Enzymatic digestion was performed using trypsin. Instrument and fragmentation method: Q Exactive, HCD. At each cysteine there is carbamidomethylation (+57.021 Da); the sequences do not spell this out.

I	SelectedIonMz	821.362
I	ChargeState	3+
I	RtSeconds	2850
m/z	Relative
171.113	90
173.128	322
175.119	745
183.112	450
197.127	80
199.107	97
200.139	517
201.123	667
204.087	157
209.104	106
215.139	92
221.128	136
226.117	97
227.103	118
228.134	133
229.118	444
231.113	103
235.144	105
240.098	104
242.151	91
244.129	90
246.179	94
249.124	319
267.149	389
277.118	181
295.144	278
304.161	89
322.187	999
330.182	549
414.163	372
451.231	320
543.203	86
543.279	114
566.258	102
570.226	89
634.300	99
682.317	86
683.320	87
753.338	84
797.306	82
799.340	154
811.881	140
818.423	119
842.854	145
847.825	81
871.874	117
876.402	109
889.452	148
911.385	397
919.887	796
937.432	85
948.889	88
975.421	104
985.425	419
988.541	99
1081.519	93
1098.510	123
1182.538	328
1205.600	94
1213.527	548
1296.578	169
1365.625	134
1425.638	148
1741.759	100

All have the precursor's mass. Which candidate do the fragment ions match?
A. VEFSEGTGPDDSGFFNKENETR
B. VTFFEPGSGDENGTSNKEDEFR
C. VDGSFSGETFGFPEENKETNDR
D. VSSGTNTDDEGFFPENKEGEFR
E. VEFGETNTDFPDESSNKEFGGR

Option B, VTFFEPGSGDENGTSNKEDEFR.

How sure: 0.99
Matched peaks: a(2) 173.13; y(1) 175.12; b(2)-H2O 183.11; internal-EP-CO 199.11; b(2) 201.12; internal-TF-CO 221.13; y(3)++ 226.12; internal-EP 227.10; internal-TF-H2O 231.11; internal-TF 249.12; internal-FF-CO 267.15; internal-FE 277.12; internal-FF 295.14; y(2) 322.19; b(3)-H2O 330.18; internal-PGSGD 414.16; y(3) 451.23; internal-PGSGDE 543.20; y(4) 566.26; y(14)++ 799.34; y(15)++ 842.85; y(17)-NH3++ 911.39; y(17)++ 919.89; y(7) 937.43; y(18)-H2O++ 975.42; y(10) 1182.54; y(11) 1296.58; y(12) 1425.64
Another precursor seems to contribute: DLAKDITSDTSGDFR [z=2] - b(2) 229.12; b(5) 543.28; y(6) 682.32; y(9) 985.43; y(10) 1098.51; y(11) 1213.53